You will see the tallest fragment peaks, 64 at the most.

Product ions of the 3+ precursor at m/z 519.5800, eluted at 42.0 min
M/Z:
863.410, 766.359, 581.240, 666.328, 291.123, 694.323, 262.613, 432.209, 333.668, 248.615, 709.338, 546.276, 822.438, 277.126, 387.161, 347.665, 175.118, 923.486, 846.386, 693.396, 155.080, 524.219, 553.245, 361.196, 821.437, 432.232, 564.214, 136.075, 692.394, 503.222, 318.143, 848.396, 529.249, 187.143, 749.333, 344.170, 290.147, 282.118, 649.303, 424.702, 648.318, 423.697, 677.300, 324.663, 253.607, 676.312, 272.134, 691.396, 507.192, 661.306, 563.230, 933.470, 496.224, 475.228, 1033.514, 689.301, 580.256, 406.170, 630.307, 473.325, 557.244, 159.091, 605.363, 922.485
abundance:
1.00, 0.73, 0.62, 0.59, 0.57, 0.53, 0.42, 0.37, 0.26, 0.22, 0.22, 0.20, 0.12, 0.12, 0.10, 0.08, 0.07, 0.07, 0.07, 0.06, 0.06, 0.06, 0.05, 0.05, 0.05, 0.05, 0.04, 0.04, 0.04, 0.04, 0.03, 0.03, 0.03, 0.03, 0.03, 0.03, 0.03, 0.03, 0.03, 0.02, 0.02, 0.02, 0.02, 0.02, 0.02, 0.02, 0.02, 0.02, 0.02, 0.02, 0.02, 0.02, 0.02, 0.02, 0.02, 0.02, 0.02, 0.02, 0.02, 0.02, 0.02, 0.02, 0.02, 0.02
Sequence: (+27.99)-SRDHGLPGYNAWR
Estimated probability: 75%
Alternative assignments: S(+27.99)RDHGLPGYNAWR, probability 15%
The fragments leave the site open.
Measured neutral mass: 1555.718 Da
Peak assignments under the best match: 175.118 y1 | 361.196 y2 | 432.232 y3 | 546.276 y4 | 709.338 y5 | 766.359 y6 | 863.410 y7 | 432.209 y7^2+ | 1033.514 y9 | 272.134 b2 | 387.161 b3 | 524.219 b4 | 262.613 b4^2+ | 581.240 b5 | 291.123 b5^2+ | 694.323 b6 | 347.665 b6^2+ | 848.396 b8 | 424.702 b8^2+ | 344.170 y2-NH3 | 529.249 y4-NH3 | 749.333 y6-NH3 | 846.386 y7-NH3 | 423.697 y7-NH3^2+ | 507.192 b4-NH3 | 253.607 b4-H2O^2+ | 563.230 b5-H2O | 564.214 b5-NH3 | 282.118 b5-H2O^2+ | 676.312 b6-H2O | 677.300 b6-NH3 | 496.224 a4 | 553.245 a5 | 666.328 a6 | 155.080 int PG | 318.143 int PGY | 406.170 int GYNA | 503.222 int PGYNA | 689.301 int PGYNAW | 136.075 imm. Y | 159.091 imm. W

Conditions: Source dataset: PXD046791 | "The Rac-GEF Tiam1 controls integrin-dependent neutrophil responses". Sample from Mus musculus. Digestion protease: trypsin. The fragmentation method was HCD, and the measurements were made on Orbitrap Fusion Lumos.